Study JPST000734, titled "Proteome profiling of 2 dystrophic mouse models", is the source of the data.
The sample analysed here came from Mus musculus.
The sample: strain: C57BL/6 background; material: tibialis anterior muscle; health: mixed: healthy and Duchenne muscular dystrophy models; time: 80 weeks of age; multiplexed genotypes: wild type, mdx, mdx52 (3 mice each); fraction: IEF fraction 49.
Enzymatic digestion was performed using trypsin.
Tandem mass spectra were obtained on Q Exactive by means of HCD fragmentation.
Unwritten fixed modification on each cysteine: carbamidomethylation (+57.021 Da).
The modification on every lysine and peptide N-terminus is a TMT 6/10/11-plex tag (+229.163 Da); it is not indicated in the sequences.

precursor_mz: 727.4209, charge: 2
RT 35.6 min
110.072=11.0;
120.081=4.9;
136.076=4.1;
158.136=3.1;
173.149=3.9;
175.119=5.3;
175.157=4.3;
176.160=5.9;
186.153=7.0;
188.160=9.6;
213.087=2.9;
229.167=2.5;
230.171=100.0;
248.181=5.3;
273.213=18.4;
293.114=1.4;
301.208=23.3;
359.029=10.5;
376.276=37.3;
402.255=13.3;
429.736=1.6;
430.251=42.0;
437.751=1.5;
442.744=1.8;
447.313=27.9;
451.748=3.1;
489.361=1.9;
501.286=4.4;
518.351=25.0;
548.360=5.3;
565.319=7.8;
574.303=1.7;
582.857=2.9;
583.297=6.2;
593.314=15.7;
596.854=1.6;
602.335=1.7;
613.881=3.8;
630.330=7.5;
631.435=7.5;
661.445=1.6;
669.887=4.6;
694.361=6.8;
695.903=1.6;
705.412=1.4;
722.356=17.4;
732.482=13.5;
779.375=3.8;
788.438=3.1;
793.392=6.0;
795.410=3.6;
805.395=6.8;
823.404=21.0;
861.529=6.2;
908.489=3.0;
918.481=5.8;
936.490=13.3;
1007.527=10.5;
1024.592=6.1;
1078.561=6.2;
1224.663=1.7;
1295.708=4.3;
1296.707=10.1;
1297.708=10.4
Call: AEAEYITAK
Match confidence: 99%
Mods: only the fixed ones; Elemental formula: C60[13C]8H110N12[15N]2O20; Calculated mass: 1452.8230 Da; Precursor mass error: +2.9 ppm; Share of listed intensity explained: 51%; Bonds covered: 8 of 8; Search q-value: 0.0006; Protein: RAB6-interacting golgin (Gorab, Q8BRM2); Taxon: Mus musculus; Measured neutral mass: 1452.827 Da; Order not fixed by the main ion series: none
Fragment ions: 136.076 (immonium Y), 230.171 (whole tag), 273.213 (a1+), 301.208 (b1+), 376.276 (y1+), 402.255 (a2+), 430.251 (b2+), 447.313 (y2+), 501.286 (b3+), 548.360 (y3+), 602.335 (a4+), 630.330 (b4+), 661.445 (y4+), 793.392 (b5+), 1007.527 (b7+), 1024.592 (y7+), 1078.561 (b8+)